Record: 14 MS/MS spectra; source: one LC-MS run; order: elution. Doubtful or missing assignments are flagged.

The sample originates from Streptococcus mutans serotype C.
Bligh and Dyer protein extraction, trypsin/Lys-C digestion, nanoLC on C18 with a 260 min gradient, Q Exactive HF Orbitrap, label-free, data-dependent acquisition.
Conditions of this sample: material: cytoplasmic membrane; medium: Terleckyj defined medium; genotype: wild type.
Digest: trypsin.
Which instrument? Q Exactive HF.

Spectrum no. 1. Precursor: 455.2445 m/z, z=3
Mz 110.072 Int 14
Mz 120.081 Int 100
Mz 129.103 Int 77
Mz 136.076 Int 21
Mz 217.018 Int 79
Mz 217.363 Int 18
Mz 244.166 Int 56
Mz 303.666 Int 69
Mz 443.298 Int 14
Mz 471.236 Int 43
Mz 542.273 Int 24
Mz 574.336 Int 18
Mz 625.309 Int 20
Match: HGLYATFMAKPK
How sure: very likely
Also possible: none close
Precursor mass error: -0.1 ppm; Residues the ladder does not order: H1-Y4, T6-F7, A9-K10, P11-K12
Peaks accounted for: imm. H (110.072); imm. F (120.081); y1-H2O (129.103); imm. Y (136.076); y2 (244.166); y4 (443.298); b4 (471.236); b5 (542.273); y5 (574.336); b6-H2O (625.309)

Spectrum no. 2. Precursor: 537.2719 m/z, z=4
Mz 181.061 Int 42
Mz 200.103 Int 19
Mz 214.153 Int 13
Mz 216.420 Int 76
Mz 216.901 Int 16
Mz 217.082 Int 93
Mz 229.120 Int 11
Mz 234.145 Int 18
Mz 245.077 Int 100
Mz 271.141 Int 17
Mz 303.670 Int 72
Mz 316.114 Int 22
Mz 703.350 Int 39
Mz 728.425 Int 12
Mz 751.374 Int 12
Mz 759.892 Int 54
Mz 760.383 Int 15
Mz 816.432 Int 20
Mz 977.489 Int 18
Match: DEAAQIIDNAKETGKAQESK
How sure: very likely
Also possible: none close
Precursor mass error: +1.6 ppm; Residues the ladder does not order: D1-E2, A4-Q5, D8-K11, E12-E18, S19-K20
Peaks accounted for: int AQ (200.103); a2 (217.082); int ID (229.120); y2 (234.145); b2 (245.077); int AAQ (271.141); b3 (316.114); y13²⁺ (703.350); y14-NH3²⁺ (751.374); y14²⁺ (759.892); y15²⁺ (816.432); y9 (977.489)

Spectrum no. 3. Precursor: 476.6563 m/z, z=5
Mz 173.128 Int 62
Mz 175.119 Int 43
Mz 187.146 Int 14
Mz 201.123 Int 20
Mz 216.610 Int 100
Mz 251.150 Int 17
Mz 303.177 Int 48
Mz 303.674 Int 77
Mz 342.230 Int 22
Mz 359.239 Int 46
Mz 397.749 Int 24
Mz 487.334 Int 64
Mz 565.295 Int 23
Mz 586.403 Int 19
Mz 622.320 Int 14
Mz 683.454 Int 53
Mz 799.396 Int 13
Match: VSIIHTDEKINSDDEPVKAIR
How sure: very likely
Also possible: none close
Precursor mass error: +0.4 ppm; Residues the ladder does not order: V1-I10, S12-E15, A19-I20
Peaks accounted for: int SI-CO (173.128); y1 (175.119); int SI (201.123); int IH (251.150); y6²⁺ (342.230); y3 (359.239); y7-H2O²⁺ (397.749); y4 (487.334); y10²⁺ (565.295); y5 (586.403); y11²⁺ (622.320); y6 (683.454)

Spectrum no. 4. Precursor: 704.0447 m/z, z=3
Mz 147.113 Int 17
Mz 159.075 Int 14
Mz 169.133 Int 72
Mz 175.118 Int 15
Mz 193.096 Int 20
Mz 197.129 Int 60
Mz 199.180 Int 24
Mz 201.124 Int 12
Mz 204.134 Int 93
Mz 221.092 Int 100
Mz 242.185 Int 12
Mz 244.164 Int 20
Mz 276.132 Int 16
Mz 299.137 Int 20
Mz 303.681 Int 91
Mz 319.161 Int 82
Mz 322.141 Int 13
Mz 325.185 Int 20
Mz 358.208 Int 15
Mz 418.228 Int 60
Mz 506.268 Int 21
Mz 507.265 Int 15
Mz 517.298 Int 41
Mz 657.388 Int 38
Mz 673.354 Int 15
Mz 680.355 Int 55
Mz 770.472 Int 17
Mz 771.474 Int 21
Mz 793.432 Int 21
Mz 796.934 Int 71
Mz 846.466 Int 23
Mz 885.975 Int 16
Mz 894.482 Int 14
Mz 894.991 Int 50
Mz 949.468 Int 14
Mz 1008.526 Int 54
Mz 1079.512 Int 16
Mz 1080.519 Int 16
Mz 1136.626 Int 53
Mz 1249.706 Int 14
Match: YGTPVAGSQIKNTLYVVDGK
How sure: near certain
Also possible: none close
Precursor mass error: +0.8 ppm; Residues the ladder does not order: Y1-G2, A6-Q9
Peaks accounted for: y1 (147.113); int GT (159.075); int PV-CO (169.133); a2 (193.096); int PV (197.129); y2 (204.134); b2 (221.092); int IK (242.185); y3 (319.161); b3 (322.141); int PVAG (325.185); y4 (418.228); y5 (517.298); y6 (680.355); y7 (793.432); y15²⁺ (796.934); y16²⁺ (846.466); y17-H2O²⁺ (885.975); y8 (894.482); y17²⁺ (894.991); y9 (1008.526); y10 (1136.626); y11 (1249.706)

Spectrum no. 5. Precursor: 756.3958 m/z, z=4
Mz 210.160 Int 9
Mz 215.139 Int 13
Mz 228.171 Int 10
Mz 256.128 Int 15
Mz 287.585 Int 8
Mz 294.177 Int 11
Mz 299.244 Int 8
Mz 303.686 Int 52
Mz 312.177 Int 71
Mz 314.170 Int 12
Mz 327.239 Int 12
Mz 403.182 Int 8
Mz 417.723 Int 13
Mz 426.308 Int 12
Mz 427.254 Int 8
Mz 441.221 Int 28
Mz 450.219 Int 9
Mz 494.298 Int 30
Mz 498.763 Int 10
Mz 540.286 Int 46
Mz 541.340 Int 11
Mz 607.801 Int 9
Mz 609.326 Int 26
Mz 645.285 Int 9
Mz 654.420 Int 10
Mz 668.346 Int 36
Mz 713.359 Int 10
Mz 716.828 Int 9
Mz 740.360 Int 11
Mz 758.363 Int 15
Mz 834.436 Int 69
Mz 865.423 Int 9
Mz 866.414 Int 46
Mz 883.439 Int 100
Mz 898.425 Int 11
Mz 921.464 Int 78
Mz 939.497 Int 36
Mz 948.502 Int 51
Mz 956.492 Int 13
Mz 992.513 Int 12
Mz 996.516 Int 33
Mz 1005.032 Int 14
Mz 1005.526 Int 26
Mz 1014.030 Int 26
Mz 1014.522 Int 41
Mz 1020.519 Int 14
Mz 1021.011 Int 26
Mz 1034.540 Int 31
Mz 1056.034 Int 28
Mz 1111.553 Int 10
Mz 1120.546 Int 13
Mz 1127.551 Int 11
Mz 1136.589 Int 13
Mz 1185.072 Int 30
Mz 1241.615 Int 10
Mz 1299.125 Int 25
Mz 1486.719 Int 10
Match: KVVVDLEEAQTERPTISMIQSQVEHR
How sure: near certain
Also possible: none close
Precursor mass error: -0.4 ppm; Residues the ladder does not order: K1-V2, T11-I16, Q20-S21, H25-R26
Peaks accounted for: b2-H2O (210.160); int TI (215.139); b2 (228.171); a3 (299.244); y2 (312.177); int VVD (314.170); b3 (327.239); b4 (426.308); int VVDL (427.254); y3 (441.221); y8²⁺ (498.763); y4 (540.286); b5 (541.340); y10²⁺ (607.801); b6 (654.420); y5 (668.346); y7-H2O (865.423); y22³⁺ (866.414); y7 (883.439); b17-H2O²⁺ (939.497); b17²⁺ (948.502); y16²⁺ (956.492); y8 (996.516); b18-H2O²⁺ (1005.032); b18-NH3²⁺ (1005.526); b18²⁺ (1014.030); b18²⁺ isotope (1014.522); y17²⁺ (1020.519); y18²⁺ (1056.034); y19-H2O²⁺ (1111.553); y19²⁺ (1120.546); y9 (1127.551); y20²⁺ (1185.072); y21²⁺ (1241.615); y22²⁺ (1299.125)

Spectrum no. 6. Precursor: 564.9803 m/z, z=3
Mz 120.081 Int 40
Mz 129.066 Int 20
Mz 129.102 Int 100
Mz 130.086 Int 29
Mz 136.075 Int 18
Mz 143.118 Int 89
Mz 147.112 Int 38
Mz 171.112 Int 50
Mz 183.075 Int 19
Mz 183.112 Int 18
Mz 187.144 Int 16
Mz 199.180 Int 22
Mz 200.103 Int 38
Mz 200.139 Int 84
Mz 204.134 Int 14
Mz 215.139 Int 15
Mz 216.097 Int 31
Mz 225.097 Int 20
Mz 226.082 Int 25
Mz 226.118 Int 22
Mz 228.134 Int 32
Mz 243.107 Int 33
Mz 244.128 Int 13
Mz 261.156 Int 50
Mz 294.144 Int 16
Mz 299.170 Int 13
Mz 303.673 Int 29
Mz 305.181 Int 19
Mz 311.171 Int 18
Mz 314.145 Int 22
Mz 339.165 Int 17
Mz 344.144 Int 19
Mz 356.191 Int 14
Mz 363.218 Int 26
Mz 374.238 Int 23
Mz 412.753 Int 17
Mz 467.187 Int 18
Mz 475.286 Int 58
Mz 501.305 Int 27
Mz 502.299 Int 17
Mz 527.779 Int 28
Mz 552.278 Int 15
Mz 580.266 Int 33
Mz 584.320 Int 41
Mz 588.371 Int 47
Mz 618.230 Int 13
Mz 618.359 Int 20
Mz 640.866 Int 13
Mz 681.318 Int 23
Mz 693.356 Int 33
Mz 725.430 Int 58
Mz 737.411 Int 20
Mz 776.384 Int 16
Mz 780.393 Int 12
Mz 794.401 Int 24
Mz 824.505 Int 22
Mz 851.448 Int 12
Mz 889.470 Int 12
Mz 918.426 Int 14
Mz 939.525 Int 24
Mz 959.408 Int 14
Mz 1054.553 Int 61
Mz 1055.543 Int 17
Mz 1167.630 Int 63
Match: VAQNILDDVHITLNK
How sure: near certain
Also possible: none close
Precursor mass error: -0.9 ppm; Residues the ladder does not order: V1-A2
Peaks accounted for: y1-H2O (129.102); y1-NH3 (130.086); a2 (143.118); y1 (147.112); b2 (171.112); int IT-CO (187.144); int AQ (200.103); int NI-CO (200.139); int IT (215.139); int NI (228.134); int QN (243.107); y2-NH3 (244.128); y2 (261.156); b3 (299.170); int AQN (314.145); int LDD (344.144); int QNI (356.191); y6²⁺ (363.218); y3 (374.238); y7²⁺ (412.753); int DDVH (467.187); y4 (475.286); y9²⁺ (527.779); y10²⁺ (584.320); y5 (588.371); y11²⁺ (640.866); y6 (725.430); y7 (824.505); y8 (939.525); y9 (1054.553); y10 (1167.630)

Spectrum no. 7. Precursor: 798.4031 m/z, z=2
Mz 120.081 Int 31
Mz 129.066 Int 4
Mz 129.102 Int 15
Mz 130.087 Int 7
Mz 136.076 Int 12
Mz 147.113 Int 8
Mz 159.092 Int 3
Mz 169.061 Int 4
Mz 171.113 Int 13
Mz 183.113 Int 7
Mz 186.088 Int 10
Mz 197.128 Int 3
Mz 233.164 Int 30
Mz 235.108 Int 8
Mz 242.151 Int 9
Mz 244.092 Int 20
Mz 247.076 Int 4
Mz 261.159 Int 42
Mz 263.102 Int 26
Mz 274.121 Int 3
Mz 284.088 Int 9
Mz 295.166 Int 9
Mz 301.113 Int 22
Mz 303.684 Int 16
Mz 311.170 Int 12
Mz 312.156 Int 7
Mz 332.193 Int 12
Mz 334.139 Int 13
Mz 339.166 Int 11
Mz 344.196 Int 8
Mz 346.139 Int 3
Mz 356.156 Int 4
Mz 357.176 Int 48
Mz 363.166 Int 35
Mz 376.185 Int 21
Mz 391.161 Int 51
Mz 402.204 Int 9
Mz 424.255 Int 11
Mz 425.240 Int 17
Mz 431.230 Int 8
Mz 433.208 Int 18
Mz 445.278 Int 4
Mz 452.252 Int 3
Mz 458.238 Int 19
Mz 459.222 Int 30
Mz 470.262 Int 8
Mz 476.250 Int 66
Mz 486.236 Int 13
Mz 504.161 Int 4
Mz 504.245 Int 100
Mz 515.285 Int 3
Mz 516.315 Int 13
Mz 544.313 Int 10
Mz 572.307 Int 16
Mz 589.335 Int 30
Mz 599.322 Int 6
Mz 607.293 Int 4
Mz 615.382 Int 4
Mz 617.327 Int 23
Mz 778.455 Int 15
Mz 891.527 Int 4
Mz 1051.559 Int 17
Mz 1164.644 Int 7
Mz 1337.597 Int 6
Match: GQDMIC(cam)IYVAIGQK
How sure: very likely
Also possible: none close
Precursor mass error: +4.3 ppm; Residues the ladder does not order: G1-Q2, G12-Q13
Peaks accounted for: y1-H2O (129.102); y1-NH3 (130.087); imm. Y (136.076); y1 (147.113); b2-NH3 (169.061); b2 (186.088); b3-NH3 (284.088); b3 (301.113); y3 (332.193); y4 (445.278); y5 (516.315); y6 (615.382); y7 (778.455); y8 (891.527); y9 (1051.559); y10 (1164.644)

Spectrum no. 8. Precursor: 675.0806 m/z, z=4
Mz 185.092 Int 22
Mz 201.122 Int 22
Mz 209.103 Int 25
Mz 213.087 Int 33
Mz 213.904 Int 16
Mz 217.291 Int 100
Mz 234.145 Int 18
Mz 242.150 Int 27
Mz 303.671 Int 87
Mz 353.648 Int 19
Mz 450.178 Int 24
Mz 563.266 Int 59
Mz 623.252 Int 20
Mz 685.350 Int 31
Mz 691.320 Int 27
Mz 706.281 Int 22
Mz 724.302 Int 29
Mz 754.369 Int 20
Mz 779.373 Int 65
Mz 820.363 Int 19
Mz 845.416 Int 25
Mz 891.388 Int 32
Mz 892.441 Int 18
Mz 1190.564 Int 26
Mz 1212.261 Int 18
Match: HAQDGNTVLFSTHVLSVAEQLC(cam)DR
How sure: very likely
Also possible: none close
Precursor mass error: -1.6 ppm; Residues the ladder does not order: H1-A2, Q3-N6, V8-V14, L15-A18, C22-R24
Peaks accounted for: int TV (201.122); b2 (209.103); int QL (242.150); b7-H2O²⁺ (353.648); y3 (450.178); y4 (563.266); b6 (623.252); y5 (691.320); b7 (724.302); b14²⁺ (754.369); y6 (820.363); b16-H2O²⁺ (845.416)

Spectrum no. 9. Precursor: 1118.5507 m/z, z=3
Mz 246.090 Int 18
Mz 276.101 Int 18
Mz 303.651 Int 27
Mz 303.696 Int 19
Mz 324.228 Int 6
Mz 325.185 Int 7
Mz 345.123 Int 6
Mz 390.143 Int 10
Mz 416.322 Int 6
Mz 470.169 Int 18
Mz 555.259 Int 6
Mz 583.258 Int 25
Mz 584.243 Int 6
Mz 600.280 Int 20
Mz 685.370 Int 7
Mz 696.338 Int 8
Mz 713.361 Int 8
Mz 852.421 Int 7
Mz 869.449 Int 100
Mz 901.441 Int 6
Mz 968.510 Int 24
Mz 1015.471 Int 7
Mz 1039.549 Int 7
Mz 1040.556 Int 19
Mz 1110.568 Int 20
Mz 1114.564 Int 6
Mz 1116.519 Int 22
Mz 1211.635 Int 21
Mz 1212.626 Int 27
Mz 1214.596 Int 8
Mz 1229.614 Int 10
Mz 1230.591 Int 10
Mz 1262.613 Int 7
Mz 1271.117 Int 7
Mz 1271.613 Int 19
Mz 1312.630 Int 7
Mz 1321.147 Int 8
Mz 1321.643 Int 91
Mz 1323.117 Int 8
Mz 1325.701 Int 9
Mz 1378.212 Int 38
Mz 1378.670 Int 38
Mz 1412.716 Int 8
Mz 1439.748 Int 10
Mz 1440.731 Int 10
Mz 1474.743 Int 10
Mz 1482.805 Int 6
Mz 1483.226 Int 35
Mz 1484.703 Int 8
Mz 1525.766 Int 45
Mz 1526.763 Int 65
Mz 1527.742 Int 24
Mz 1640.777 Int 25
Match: SGMNPLITNSLVNRTDDNAETAAVPSYSFIR
How sure: very likely
Also possible: none close
Precursor mass error: -1.6 ppm; Residues the ladder does not order: S1-M3, P5-L6, T8-S10, L11-D16, N18-E20, T21-A22, P25-S26, Y27-R31
Peaks accounted for: b3 (276.101); int PLI (324.228); int NPL (325.185); b4 (390.143); b5-NH3 (470.169); b6-NH3 (583.258); b6 (600.280); y5 (685.370); b7-NH3 (696.338); b7 (713.361); y7-NH3 (852.421); y7 (869.449); y8 (968.510); b10 (1015.471); y9 (1039.549); b11-H2O (1110.568); y11 (1211.635); y24-NH3²⁺ (1312.630); y24²⁺ (1321.147); y14 (1525.766); y14 isotope (1526.763); y15 (1640.777)

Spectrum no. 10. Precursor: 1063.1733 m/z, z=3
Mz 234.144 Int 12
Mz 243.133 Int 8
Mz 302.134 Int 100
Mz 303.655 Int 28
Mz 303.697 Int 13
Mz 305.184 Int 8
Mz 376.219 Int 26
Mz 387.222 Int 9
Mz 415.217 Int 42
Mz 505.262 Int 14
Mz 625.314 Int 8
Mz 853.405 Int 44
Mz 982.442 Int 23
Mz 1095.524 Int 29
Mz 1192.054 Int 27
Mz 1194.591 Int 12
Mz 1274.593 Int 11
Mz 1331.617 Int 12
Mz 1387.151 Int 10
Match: TAEIINYAAEEGLRM(ox)EGEVLEGGSFEAASK
How sure: very likely
Also possible: none close
Precursor mass error: -1.4 ppm; Residues the ladder does not order: T1-E3, I5-Y7, A8-E18, G22-F25, S29-K30
Peaks accounted for: y2 (234.144); int EI (243.133); b3 (302.134); y3 (305.184); y4 (376.219); a4 (387.222); b4 (415.217); y5 (505.262); b6-NH3 (625.314); y9 (853.405); y10 (982.442); y11 (1095.524); y23²⁺ (1192.054); y12 (1194.591); y26²⁺ (1387.151)

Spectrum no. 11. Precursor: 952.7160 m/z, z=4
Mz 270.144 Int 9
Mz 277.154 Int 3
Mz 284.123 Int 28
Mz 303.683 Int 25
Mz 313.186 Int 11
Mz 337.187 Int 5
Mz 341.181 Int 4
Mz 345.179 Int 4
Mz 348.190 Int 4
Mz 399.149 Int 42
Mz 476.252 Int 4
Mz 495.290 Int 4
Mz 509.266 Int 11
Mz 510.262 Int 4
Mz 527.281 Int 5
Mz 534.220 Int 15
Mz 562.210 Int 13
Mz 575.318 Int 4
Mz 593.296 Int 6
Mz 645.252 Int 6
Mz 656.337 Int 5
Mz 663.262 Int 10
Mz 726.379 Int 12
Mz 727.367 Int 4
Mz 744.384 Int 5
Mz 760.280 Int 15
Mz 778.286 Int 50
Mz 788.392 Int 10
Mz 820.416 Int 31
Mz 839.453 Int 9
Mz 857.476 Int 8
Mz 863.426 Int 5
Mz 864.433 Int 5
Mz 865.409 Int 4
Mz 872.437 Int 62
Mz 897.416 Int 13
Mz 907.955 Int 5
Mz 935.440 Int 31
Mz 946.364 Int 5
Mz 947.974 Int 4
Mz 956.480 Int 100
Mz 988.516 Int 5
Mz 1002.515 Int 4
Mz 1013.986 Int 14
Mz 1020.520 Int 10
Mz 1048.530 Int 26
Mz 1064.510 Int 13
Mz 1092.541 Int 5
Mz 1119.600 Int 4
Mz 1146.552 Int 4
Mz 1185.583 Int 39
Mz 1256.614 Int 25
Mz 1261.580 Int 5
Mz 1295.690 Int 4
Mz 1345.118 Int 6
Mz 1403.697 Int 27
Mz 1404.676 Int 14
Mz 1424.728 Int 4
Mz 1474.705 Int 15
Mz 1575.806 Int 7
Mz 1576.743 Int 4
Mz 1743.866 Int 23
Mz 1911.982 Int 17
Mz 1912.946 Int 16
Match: GSVTSIQAIYVPADDYTDPAPATAFAHLDSTTNLER
How sure: near certain
Also possible: none close
Precursor mass error: +1.9 ppm; Residues the ladder does not order: G1-T4, S5-A8, P12-Y16, P21-A22, S30-R36
Peaks accounted for: int PAT (270.144); int IY (277.154); int PAD (284.123); int IQA (313.186); int PAPA (337.187); int APAT (341.181); b4 (345.179); int AIY (348.190); int PADD (399.149); int QAIY (476.252); b6-H2O (527.281); int PADDY (562.210); y10²⁺ (593.296); b7-NH3 (656.337); int PADDYT (663.262); b8-H2O (726.379); b8-NH3 (727.367); b8 (744.384); y14²⁺ (788.392); y7 (820.416); b9-H2O (839.453); b9 (857.476); y16-H2O²⁺ (863.426); y16²⁺ (872.437); y17²⁺ (907.955); y8 (935.440); y18-NH3²⁺ (947.974); y18²⁺ (956.480); b10-H2O (1002.515); y19²⁺ (1013.986); b10 (1020.520); y9 (1048.530); y20²⁺ (1064.510); b11 (1119.600); y10 (1185.583); y11 (1256.614); y25²⁺ (1345.118); y12 (1403.697); y13 (1474.705); y14 (1575.806); y16 (1743.866); y18 (1911.982)

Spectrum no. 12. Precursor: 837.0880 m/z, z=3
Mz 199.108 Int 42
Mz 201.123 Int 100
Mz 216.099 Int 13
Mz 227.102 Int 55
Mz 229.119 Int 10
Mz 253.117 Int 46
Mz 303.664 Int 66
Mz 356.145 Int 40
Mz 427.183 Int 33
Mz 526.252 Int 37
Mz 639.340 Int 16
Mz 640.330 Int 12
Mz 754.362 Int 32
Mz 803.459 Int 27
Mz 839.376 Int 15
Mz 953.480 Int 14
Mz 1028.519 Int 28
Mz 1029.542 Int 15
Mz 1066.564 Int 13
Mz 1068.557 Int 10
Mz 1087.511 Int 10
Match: DLPEEAVLDKAIQTFKDQSQFS
How sure: toss-up
Also possible: none close
Peaks accounted for: a2 (201.123); b2 (229.119); y2 (253.117); int PEE (356.145); int PEEA (427.183); int PEEAV (526.252); b12-NH3²⁺ (639.340); b7 (754.362); y7 (839.376); y9 (1087.511)

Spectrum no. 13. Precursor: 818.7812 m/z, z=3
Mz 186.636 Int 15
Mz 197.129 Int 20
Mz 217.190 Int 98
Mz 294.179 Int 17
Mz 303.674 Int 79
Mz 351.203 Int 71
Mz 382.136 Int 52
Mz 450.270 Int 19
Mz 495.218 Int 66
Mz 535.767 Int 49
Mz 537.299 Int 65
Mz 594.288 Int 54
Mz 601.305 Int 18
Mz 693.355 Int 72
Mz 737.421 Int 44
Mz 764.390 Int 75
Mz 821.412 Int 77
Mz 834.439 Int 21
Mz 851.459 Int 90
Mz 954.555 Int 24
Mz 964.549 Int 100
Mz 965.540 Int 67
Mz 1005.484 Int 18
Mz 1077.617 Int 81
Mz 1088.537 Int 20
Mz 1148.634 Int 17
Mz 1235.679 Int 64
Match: DEHIVVAGPSTLSALLNSLSVGFK
How sure: near certain
Also possible: none close
Precursor mass error: +2.1 ppm; Residues the ladder does not order: D1-H3, P9-S10, T11-L12, S13-A14, S18-L19, F23-K24
Peaks accounted for: y2 (294.179); y3 (351.203); b3 (382.136); y4 (450.270); b4 (495.218); y5 (537.299); b5 (594.288); b12-H2O²⁺ (601.305); b6 (693.355); y7 (737.421); b7 (764.390); b8 (821.412); y8-NH3 (834.439); y8 (851.459); y9 (964.549); b10 (1005.484); y10 (1077.617); b11-H2O (1088.537); y12 (1235.679)

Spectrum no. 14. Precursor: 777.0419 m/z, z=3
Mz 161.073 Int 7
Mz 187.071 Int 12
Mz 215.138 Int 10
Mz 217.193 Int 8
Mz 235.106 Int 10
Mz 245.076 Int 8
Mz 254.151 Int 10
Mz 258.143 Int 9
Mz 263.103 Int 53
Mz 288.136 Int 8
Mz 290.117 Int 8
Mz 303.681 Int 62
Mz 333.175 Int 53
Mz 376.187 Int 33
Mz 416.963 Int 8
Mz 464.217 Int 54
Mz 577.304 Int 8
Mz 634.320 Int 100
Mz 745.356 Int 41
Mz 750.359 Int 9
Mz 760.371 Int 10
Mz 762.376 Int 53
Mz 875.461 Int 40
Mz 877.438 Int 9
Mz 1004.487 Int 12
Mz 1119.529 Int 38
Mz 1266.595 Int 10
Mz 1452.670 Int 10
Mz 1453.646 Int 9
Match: FDLLTGMVGEFDELQGIMGEK
How sure: near certain
Also possible: none close
Precursor mass error: +0.9 ppm; Residues the ladder does not order: F1-D2, L4-V8, G9-E10, D12-E13, G19-K21
Peaks accounted for: int GE (187.071); int LT (215.138); a2 (235.106); int DE (245.076); y2-H2O (258.143); b2 (263.103); int GMV (288.136); int TGM (290.117); y3 (333.175); b3 (376.187); y4 (464.217); y5 (577.304); y6 (634.320); y7-NH3 (745.356); b7-H2O (760.371); y7 (762.376); y8 (875.461); b8 (877.438); y10 (1119.529); y11 (1266.595); y13 (1452.670)